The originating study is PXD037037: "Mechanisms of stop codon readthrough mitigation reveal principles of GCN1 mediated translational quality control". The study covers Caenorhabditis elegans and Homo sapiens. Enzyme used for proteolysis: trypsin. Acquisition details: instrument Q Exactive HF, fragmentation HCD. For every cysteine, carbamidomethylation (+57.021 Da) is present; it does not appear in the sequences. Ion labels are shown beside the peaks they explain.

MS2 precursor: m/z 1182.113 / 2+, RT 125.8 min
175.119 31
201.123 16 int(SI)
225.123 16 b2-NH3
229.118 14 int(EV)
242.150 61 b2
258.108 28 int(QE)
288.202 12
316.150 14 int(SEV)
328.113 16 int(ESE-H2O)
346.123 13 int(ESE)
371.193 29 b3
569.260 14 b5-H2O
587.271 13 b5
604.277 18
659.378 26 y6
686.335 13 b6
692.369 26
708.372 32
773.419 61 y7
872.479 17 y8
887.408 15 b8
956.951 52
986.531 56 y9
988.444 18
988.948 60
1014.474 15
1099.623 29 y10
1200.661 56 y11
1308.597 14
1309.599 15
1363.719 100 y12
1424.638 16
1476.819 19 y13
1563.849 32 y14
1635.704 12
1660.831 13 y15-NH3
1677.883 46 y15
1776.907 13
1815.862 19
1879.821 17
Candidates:
1. LQESEVNSIYTLNVNGQEVVK (confident)
Chemical formula: C102H167N27O37; Calculated monoisotopic mass: 2362.2016 Da; Matched intensity: 66%; Cleavages seen: 13 of 20; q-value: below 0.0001; From protein: Vitellogenin-4 (vit-4, P18947); Location: 247-267; Taxon: Caenorhabditis elegans; Neutral mass: 2362.211 Da